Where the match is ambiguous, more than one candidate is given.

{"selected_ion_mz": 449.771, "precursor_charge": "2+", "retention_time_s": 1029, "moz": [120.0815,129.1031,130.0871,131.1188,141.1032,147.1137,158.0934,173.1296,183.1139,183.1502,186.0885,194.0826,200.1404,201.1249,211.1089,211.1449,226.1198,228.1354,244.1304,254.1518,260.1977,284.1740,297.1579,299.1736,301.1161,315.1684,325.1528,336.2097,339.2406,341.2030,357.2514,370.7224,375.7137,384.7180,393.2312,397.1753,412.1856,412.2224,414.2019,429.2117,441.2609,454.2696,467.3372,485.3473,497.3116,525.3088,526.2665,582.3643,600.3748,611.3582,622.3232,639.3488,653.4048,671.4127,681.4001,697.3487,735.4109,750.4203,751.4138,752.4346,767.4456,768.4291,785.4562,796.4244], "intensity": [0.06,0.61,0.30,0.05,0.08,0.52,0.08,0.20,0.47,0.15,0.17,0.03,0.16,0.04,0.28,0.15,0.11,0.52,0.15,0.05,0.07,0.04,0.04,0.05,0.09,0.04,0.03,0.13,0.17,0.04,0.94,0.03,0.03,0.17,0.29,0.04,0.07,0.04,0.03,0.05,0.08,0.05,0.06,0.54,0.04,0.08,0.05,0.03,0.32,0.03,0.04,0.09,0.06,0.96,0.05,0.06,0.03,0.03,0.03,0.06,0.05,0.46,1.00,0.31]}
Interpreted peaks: y1 +K (147.1137), y2 +I (260.1977), y3 +P (357.2514), y4 +K (485.3473), y5 +D (600.3748), y6 +A (671.4127), y6++ (336.2097), y7 +N (785.4562), y7++ (393.2312), b2 +LN (228.1354), b3 +A (299.1736), b4 +D (414.2019), b6 +KP (639.3488), b7 +I (752.4346), y1-H2O (129.1031), y1-NH3 (130.0871), y3-H2O (339.2406), y4-H2O (467.3372), y5-H2O (582.3643), y6-H2O (653.4048), y7-H2O (767.4456), y7-NH3 (768.4291), y7-NH3++ (384.7180), b2-NH3 (211.1089), b4-NH3 (397.1753), b6-NH3 (622.3232), b7-NH3 (735.4109), a2 (200.1404), a6 (611.3582), prec-NH3++ (441.2609), int. NA-CO (158.0934), int. PI-CO (183.1502), int. NA (186.0885), int. PI (211.1449), int. DK (244.1304), int. NAD (301.1161), int. ADK (315.1684), int. ADKP (412.2224), int. NADK (429.2117), int. DKPI (454.2696)
Candidate: LNADKPIK
ID confidence: very strong, 99%
Calculated monoisotopic mass: 897.5284 Da; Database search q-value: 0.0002; Precursor neutral mass: 897.527 Da; Residues the ladder does not order: none

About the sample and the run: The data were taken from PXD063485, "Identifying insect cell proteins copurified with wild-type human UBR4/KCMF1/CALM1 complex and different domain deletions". organism=Trichoplusia ni. Experimental condition: strain: High Five cells; material: purified recombinant human UBR4/KCMF1/CALM1 complex with copurified insect proteins; extract: HisTrap affinity and size-exclusion purification. Digestion was done with trypsin. Instrument: Orbitrap Exploris 480, HCD.